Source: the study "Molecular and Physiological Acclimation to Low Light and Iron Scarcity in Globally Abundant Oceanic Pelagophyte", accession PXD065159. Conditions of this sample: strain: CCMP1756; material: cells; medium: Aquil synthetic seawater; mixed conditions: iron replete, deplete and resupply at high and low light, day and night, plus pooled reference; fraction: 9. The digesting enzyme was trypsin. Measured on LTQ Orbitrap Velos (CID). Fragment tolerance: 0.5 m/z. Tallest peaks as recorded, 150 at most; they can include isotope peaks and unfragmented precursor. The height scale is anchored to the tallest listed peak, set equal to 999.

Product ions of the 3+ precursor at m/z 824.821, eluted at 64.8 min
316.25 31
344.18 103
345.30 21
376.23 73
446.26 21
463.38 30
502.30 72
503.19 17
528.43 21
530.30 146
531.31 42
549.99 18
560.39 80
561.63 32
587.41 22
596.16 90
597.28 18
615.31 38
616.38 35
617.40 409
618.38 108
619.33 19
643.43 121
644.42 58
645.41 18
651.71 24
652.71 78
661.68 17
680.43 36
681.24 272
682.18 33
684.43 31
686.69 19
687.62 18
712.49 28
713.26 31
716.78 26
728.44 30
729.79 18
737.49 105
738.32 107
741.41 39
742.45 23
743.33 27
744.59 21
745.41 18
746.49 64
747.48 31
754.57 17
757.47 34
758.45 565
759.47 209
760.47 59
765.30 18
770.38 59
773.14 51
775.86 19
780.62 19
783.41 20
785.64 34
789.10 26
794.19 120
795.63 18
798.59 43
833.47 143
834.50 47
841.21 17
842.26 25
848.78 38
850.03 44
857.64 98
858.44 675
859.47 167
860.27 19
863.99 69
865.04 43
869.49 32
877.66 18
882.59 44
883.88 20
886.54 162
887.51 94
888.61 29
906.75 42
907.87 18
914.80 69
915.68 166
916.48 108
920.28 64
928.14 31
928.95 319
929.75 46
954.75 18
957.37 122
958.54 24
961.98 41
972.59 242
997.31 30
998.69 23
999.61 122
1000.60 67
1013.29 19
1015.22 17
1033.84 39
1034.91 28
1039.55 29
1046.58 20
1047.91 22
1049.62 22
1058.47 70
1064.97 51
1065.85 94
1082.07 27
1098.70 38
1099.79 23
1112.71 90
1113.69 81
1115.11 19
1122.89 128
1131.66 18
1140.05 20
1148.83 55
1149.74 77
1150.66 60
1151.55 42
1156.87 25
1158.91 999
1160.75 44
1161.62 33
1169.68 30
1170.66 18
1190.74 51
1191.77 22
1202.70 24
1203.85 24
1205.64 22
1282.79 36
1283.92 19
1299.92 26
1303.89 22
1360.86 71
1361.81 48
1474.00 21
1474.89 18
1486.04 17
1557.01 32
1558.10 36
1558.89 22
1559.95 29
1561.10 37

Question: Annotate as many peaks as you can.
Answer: 376.23 y1 +K(+229.16); 463.38 y2 +S; 560.39 y3 +P; 617.40 y4 +G; 746.49 y5 +E; 833.47 y6 +S; 1190.74 y7 +K(+229.16); 596.16 y7^2+; 1303.89 y8 +L; 1360.86 y9 +G; 681.24 y9^2+; 1474.00 y10 +I; 737.49 y10^2+; 794.19 y11^2+ +I; 858.44 y13^2+ +GA; 915.68 y14^2+ +D; 344.18 b1 +(+229.16)-N; 530.30 b2 +W; 643.43 b3 +L; 758.45 b4 +D; 886.54 b6 +GA; 999.61 b7 +I; 1112.71 b8 +I; 1169.68 b9 +G; 1282.79 b10 +L; 928.95 b13^2+ +K(+229.16)SE; 957.37 b14^2+ +G; 741.41 b4-17; 869.49 b6-17; 316.25 a1; 502.30 a2; 531.31 b2 M+1; 618.38 y4 M+1; 644.42 b3 M+1; 742.45 b4-17 M+1; 747.48 y5 M+1; 759.47 b4 M+1; 834.50 y6 M+1; 887.51 b6 M+1; 1000.60 b7 M+1; 1170.66 b9 M+1; 1191.77 y7 M+1; 1283.92 b10 M+1; 1361.81 y9 M+1; 1474.89 y10 M+1

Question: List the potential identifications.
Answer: (+229.16)-NWLDGAIIGLK(+229.16)SEGPSK(+229.16)
Estimated probability: 0.99

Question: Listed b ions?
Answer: b1, b2, b3, b4, b6, b7, b8, b9, b10, b13 and b14.

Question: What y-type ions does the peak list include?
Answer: y1, y2, y3, y4, y5, y6, y7, y8, y9, y10, y11, y13 and y14.

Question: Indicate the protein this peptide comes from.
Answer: FAS1 domain-containing protein (PECAL_5P12250, A0A8J2SXL5), residues 238 to 254; it is shared, with other genes numbering 1.